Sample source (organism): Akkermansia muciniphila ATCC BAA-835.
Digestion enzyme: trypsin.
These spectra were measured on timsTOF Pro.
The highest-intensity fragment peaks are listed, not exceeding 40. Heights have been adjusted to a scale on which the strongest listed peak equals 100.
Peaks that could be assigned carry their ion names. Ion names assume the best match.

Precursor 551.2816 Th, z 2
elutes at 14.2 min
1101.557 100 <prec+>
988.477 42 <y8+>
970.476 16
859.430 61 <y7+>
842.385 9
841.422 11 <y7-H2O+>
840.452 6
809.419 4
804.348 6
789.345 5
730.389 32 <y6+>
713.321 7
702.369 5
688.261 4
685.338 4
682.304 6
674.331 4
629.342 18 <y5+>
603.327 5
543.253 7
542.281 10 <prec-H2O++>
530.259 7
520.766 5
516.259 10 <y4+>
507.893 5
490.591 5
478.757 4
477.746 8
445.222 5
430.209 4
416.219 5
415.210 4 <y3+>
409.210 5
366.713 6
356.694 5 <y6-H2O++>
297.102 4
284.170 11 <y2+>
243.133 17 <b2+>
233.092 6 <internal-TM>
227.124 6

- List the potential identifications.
  1. IEETLTMHK (prob. 0.99)

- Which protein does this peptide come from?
  Proline--tRNA ligase (proS, B2UL92), residues 189 to 197.

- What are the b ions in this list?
  b2.